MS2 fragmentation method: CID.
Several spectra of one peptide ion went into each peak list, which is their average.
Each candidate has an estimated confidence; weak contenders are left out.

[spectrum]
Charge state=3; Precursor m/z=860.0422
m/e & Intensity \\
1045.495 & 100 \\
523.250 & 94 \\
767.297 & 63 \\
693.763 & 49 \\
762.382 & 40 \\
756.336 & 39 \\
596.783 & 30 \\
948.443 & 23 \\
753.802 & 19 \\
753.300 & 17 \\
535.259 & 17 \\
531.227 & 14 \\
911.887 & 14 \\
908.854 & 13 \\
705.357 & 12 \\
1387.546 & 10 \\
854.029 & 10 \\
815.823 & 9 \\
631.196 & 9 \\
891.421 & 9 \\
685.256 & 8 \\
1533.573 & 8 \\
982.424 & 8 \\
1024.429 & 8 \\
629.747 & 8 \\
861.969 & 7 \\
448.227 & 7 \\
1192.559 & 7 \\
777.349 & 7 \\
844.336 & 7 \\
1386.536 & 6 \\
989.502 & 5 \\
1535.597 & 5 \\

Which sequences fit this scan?
#1 DMQRPQPEC[+57.0215]DEFPGEGGLSC[+57.0215]LR | very high

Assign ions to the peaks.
{"y3": 448.227, "y10^2": 523.250, "b4": 531.227, "y4": 535.259, "y11^2": 596.783, "internal-PEC[+57.0215]DE": 631.196, "b11-NH3^2": 685.256, "b11^2": 693.763, "y6": 705.357, "b6": 756.336, "y7": 762.382, "b12^2": 767.297, "b13^2": 815.823, "b14^2": 844.336, "prec-H2O^3": 854.029, "y8": 891.421, "b15^2": 908.854, "y9": 948.443, "b8": 982.424, "y18^2": 1024.429, "y10": 1045.495, "y11": 1192.559, "b12": 1533.573}

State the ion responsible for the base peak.
m/z 1045.495 corresponds to y10, i.e. the last 10 residues (PGEGGLSCLR), charge 1+.

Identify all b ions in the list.
b4, b6, b8, b11, b12, b13, b14 and b15.

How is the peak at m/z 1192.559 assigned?
For m/z 1192.559, the assignment is y11: the last 11 residues (FPGEGGLSCLR), charge 1+.

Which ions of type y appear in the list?
y3, y4, y6, y7, y8, y9, y10, y11 and y18.